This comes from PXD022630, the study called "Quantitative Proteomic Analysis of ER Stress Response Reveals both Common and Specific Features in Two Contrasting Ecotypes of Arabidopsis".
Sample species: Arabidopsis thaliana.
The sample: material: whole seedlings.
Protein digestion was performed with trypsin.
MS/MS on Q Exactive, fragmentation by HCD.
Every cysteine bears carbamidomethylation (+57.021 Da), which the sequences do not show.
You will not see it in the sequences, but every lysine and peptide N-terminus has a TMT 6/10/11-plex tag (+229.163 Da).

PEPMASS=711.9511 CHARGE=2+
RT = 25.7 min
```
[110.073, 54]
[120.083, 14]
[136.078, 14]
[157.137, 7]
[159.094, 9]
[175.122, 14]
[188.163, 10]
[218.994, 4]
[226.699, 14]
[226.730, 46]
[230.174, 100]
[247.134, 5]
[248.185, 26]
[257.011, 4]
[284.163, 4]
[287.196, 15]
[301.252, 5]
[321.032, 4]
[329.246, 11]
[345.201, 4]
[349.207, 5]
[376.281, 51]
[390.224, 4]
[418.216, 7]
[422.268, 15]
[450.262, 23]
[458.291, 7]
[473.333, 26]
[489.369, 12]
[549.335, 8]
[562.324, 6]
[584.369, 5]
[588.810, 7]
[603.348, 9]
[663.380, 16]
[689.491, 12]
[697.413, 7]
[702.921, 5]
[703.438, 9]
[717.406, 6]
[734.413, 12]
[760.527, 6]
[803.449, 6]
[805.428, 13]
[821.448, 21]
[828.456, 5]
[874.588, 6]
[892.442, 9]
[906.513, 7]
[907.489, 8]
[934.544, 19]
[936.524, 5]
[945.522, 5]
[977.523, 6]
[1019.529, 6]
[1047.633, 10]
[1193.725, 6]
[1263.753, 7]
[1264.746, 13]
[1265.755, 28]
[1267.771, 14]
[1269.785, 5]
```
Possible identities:
* GYVNASLIK	confident, 99%
Mods: only the fixed ones
Molecular formula: C60[13C]8H113N13[15N]2O17
Calculated mass: 1421.8648 Da
Share of listed intensity explained: 44%
Observed mass: 1421.888 Da
Order not fixed by the main ion series: none
Peak assignments: 376.28 (y1) | 489.37 (y2) | 689.49 (y4) | 760.53 (y5) | 874.59 (y6) | 287.20 (b1) | 450.26 (b2) | 549.34 (b3) | 663.38 (b4) | 734.41 (b5) | 821.45 (b6) | 934.54 (b7) | 1047.63 (b8) | 717.41 (b5-17) | 803.45 (b6-18) | 422.27 (a2) | 703.44 (prec-17^2+) | 136.08 (immonium Y) | 230.17 (cleaved tag)